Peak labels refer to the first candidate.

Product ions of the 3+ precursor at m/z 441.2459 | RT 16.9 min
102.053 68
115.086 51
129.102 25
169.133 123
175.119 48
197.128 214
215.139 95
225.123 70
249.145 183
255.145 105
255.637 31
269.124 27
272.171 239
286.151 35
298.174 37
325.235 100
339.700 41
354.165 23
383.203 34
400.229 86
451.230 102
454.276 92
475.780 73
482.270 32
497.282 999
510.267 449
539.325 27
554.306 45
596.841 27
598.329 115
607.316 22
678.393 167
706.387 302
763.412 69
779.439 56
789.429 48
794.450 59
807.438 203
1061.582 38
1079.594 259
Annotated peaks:
y1 +R 175.119
y2 +P 272.171
y3 +Q 400.229
y4 +P 497.282
y4 2+ 249.145
y5 +T 598.329
y7 +PV 794.450
y8 2+ +R 475.780
y9 +E 1079.594
y10 2+ +L 596.841
y2-NH3 255.145
y3-NH3 383.203
y9-H2O 1061.582
b2-H2O 225.123
b3-H2O 354.165
b4-H2O 510.267
b4-H2O 2+ 255.637
b5-H2O 607.316
b6-H2O 706.387
b7-H2O 807.438
a2 215.139
PV-CO internal 169.133
PV internal 197.128
ER internal 286.151
PVT internal 298.174
RPVT internal 454.276
ERPV internal 482.270
Leading candidate: ELERPVTPQPR
Confidence: near certain
Precursor error: +0.7 ppm | Cleavages seen: 9 of 10 | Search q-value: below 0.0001 | Protein: BTB domain-containing protein (SMACR_07310, A0A8S8ZHR1) | Protein positions: 557-567 | Taxon: Sordaria macrospora | Observed mass: 1320.716 Da | Stretches of unproven order: P5-V6

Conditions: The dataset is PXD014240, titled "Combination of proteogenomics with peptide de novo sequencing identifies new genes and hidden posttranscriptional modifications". The analysed material came from Sordaria macrospora. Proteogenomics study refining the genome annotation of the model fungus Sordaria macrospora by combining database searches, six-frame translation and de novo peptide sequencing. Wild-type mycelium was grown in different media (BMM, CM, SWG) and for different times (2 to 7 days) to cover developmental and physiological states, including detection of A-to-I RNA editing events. enzyme=trypsin.